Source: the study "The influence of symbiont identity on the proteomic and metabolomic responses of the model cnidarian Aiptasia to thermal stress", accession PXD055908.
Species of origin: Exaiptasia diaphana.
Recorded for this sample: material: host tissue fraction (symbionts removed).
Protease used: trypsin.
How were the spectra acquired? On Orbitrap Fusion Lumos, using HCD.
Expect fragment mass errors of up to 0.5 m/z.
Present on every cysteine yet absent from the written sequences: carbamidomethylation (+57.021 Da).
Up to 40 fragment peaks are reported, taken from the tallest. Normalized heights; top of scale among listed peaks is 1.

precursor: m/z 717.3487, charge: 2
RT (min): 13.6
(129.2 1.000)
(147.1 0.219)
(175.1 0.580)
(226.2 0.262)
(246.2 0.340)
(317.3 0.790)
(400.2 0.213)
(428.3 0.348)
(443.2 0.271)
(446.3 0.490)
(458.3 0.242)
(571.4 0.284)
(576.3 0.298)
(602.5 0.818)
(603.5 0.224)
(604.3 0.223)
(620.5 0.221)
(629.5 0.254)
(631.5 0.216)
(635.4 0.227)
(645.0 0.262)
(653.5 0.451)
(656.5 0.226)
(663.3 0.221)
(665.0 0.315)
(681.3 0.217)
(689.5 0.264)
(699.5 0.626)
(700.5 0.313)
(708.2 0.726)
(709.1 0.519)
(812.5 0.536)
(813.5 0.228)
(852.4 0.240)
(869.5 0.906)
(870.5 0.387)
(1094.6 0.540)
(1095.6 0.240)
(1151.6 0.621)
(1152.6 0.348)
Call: GPQGPQGPSGQNGPR
Match confidence: high
Modified residues: none
Chemical formula: C58H92N22O21
Backbone bonds with an ion: 7 of 14
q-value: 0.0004
Measured neutral mass: 1432.683 Da
Order taken from the database: G1-Q3, P5-Q6, P8-G10, N12-P14
Explained peaks: 175.1 y1 | 443.2 y4 | 571.4 y5 | 812.5 y8 | 869.5 y9 | 1094.6 y11 | 1151.6 y12 | 576.3 y12 2+ | 852.4 y9-NH3 | 631.5 y13-H2O 2+ | 708.2 p-H2O 2+ | 813.5 y8 isotope | 870.5 y9 isotope | 1095.6 y11 isotope | 1152.6 y12 isotope